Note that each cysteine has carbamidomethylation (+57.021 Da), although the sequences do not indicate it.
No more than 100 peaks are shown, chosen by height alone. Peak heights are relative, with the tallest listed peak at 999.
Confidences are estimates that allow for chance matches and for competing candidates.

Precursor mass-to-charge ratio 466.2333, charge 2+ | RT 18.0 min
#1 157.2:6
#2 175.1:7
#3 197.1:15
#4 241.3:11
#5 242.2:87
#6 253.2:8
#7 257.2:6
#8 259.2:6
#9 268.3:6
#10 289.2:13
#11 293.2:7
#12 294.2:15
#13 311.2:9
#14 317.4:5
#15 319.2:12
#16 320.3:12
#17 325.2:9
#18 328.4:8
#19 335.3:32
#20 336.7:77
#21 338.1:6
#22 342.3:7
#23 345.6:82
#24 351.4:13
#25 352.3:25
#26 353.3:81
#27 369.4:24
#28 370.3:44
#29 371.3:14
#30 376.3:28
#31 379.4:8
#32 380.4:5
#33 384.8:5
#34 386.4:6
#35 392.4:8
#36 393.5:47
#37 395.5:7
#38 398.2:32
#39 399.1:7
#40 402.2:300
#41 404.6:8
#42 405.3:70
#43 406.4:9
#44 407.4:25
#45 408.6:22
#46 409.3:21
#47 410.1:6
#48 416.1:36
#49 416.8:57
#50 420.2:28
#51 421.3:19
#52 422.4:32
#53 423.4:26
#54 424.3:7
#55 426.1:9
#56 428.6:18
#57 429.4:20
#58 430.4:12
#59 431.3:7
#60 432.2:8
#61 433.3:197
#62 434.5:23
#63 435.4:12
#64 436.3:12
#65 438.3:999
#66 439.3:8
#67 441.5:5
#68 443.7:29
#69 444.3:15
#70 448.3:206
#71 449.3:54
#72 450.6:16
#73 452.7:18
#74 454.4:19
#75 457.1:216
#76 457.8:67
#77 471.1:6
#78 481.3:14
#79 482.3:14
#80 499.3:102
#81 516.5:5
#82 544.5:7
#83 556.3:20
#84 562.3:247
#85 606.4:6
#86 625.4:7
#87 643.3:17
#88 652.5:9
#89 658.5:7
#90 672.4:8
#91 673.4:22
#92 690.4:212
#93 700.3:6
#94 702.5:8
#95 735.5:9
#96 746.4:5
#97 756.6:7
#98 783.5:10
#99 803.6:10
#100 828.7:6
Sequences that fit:
1. GAIQEGSNR, probability 0.99
Molecular formula: C36H62N14O15
Calculated mass: 930.4519 Da
Mass error: +0.1 ppm
Matched intensity: 40%
Cleavages seen: 5 of 8
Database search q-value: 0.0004
Taxon: Staphylococcus aureus
Residues the ladder does not order: G1-A2, S7-R9
Marked peaks:
| m/z | ion |
|---|---|
| 242.2 | b(3) |
| 345.6 | y(6)²⁺ |
| 352.3 | b(4)-H2O |
| 353.3 | b(4)-NH3 |
| 370.3 | b(4) |
| 371.3 | b(4)+i |
| 376.3 | y(3) |
| 402.2 | y(7)²⁺ |
| 433.3 | y(4) |
| 457.1 | parent-H2O²⁺ |
| 499.3 | b(5) |
| 556.3 | b(6) |
| 562.3 | y(5) |
| 673.4 | y(6)-NH3 |
| 690.4 | y(6) |

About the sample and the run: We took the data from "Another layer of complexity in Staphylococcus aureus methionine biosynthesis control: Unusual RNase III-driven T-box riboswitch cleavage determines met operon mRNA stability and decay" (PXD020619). Material from Staphylococcus aureus subsp. aureus str. Newman was analysed. The proteins were cleaved with trypsin. Fragmentation technique: CID. Fragment m/z values are accurate only to about 0.5.